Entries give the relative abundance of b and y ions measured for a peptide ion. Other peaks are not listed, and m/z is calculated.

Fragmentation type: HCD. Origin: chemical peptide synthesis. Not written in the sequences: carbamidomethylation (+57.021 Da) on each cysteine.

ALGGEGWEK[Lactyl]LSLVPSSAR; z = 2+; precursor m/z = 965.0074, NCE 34
```text
517.2729:100 <y5>
816.4574:47 <y8>
1258.7002:35 <y11>
929.5414:30 <y9>
1129.6576:25 <y10>
616.3413:23 <y6>
175.1190:20 <y1>
1501.8009:15 <y13>
729.4254:10 <y7>
1444.7794:6 <y12>
242.1499:6 <b3>
800.3574:5 <b8>
185.1284:4 <b2>
1744.8865:4 <y16>
1000.4734:3 <b9>
428.2140:2 <b5>
671.3148:2 <b7>
299.1714:2 <b4>
420.2201:2 <y4>
333.1881:1 <y3>
```

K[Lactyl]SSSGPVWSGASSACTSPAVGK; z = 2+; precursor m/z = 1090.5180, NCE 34
```text
471.2926:100 <y5>
558.3246:30 <y6>
303.2027:30 <y3>
204.1343:27 <y2>
288.1554:24 <b2>
659.3723:21 <y7>
1192.5626:13 <y13>
```

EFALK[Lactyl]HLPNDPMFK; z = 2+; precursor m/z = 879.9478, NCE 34
```text
522.2745:100 <y4>
848.3971:91 <y7>
147.1128:55 <y1>
294.1812:53 <y2>
348.1554:39 <b3>
1098.5400:33 <y9>
277.1183:30 <b2>
798.4145:30 <b6>
961.4811:29 <y8>
911.4985:23 <b7>
1237.6212:19 <b10>
661.3555:15 <b5>
425.2217:14 <y3>
```

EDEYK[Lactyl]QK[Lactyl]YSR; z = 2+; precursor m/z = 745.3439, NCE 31
```text
753.3890:100 <y5>
175.1190:92 <y1>
625.3304:60 <y4>
953.5051:59 <y6>
425.2143:54 <y3>
262.1510:37 <y2>
374.1194:31 <b3>
245.0768:28 <b2>
1116.5684:26 <y7>
477.2562:9 <y6++>
558.7878:7 <y7++>
623.3091:5 <y8++>
433.1823:2 <b6++>
1245.6110:2 <y8>
537.1827:1 <b4>
```

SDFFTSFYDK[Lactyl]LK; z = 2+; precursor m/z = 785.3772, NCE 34
```text
1073.5514:100 <y8>
972.5037:79 <y7>
350.1347:60 <b3>
1220.6198:42 <y9>
738.4033:41 <y5>
885.4716:40 <y6>
460.3130:38 <y3>
575.3399:31 <y4>
203.0663:31 <b2>
147.1128:17 <y1>
260.1969:14 <y2>
497.2031:5 <b4>
```

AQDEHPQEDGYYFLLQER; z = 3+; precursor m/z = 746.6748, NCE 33
```text
805.4567:100 <y6>
545.3042:86 <y4>
658.3882:84 <y5>
968.5200:57 <y7>
1270.4971:45 <b11>
432.2201:39 <y3>
1107.4337:36 <b10>
175.1190:24 <y1>
581.2314:22 <b5>
1433.5604:13 <b12>
304.1616:10 <y2>
200.1030:9 <b2>
1050.4124:9 <b9>
1188.6047:8 <y9>
935.3854:7 <b8>
1657.7856:7 <y13>
1019.9607:6 <y16++>
847.3601:5 <b14++>
717.2839:5 <b12++>
806.3428:5 <b7>
1580.6288:5 <b13>
1131.5834:4 <y8>
1303.6317:4 <y10>
554.2205:4 <b10++>
635.7522:4 <b11++>
1432.6743:3 <y11>
315.1299:2 <b3>
403.2320:2 <y6++>
525.7098:1 <b9++>
678.2842:1 <b6>
329.6978:1 <y5++>
444.1725:1 <b4>
1693.7129:1 <b14>
273.1557:1 <y4++>
1560.7329:1 <y12>
484.7636:1 <y7++>
```

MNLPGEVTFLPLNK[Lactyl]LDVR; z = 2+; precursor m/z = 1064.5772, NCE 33
```text
1026.5942:100 <y8>
274.1874:54 <y2>
246.0907:40 <b2>
1387.7944:39 <y11>
1139.6783:28 <y9>
1286.7467:23 <y10>
1486.8628:15 <y12>
1769.9796:15 <y15>
175.1190:11 <y1>
1672.9269:6 <y14>
359.1747:5 <b3>
816.4574:5 <y6>
389.2143:4 <y3>
702.4145:3 <y5>
1615.9054:3 <y13>
929.5414:3 <y7>
502.2984:2 <y4>
741.3600:2 <b7>
642.2916:2 <b6>
989.4761:1 <b9>
1102.5602:1 <b10>
885.4935:1 <y15++>
842.4077:1 <b8>
```

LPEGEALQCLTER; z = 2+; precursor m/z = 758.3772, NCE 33
```text
175.1190:100 <y1>
701.8352:68 <y12++>
1305.6104:61 <y11>
1176.5677:60 <y10>
990.5037:43 <y8>
806.3825:43 <y6>
919.4666:37 <y7>
678.3239:21 <y5>
211.1441:20 <b2>
304.1616:16 <y2>
597.2878:15 <b6>
1119.5463:13 <y9>
518.2933:12 <y4>
405.2092:11 <y3>
340.1867:8 <b3>
```

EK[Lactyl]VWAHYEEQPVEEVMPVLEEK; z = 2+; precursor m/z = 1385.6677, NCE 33
```text
714.4033:100 <y6>
1372.6168:53 <b10>
518.2820:43 <y4>
845.4437:32 <y7>
823.4097:29 <b6>
986.4730:24 <b7>
429.2344:24 <b3>
330.1660:23 <b2>
1398.7185:21 <y12>
276.1554:18 <y2>
1244.5582:18 <b9>
686.3508:14 <b5>
405.1980:14 <y3>
1115.5156:12 <b8>
1568.7380:10 <b12>
615.3137:9 <b4>
1202.5973:9 <y10>
1826.8231:8 <b14>
944.5121:7 <y8>
1073.5547:7 <y9>
147.1128:6 <y1>
617.3505:6 <y5>
913.9152:4 <b14++>
1697.7805:4 <b13>
1655.8197:4 <y14>
```

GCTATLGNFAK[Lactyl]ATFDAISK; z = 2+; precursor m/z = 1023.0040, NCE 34
```text
1441.7322:100 <y13>
234.1448:99 <y2>
852.4462:97 <y8>
1123.5994:84 <y10>
781.4091:83 <y7>
1052.5623:65 <y9>
418.2660:63 <y4>
347.2289:44 <y3>
680.3614:44 <y6>
147.1128:41 <y1>
533.2930:40 <y5>
1270.6677:35 <y11>
1554.8163:23 <y14>
1384.7107:20 <y12>
1655.8639:20 <y15>
1726.9010:11 <y16>
390.1442:8 <b4>
1827.9487:7 <y17>
319.1071:5 <b3>
```

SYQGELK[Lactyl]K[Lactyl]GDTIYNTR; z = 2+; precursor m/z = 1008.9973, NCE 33
```text
939.4531:100 <y8>
1139.5691:84 <y9>
1339.6852:52 <y10>
767.4046:39 <y6>
553.2729:32 <y4>
1452.7693:31 <y11>
1638.8334:22 <y13>
175.1190:19 <y1>
390.2096:17 <y3>
251.1026:14 <b2>
882.4316:12 <y7>
276.1666:12 <y2>
666.3569:10 <y5>
379.1612:8 <b3>
565.2253:8 <b5>
1581.8119:6 <y12>
436.1827:6 <b4>
678.3093:4 <b6>
670.3463:4 <y10++>
568.2852:4 <b9++>
878.4254:3 <b7>
1078.5415:2 <b8>
1766.8920:1 <y14>
1135.5630:1 <b9>
```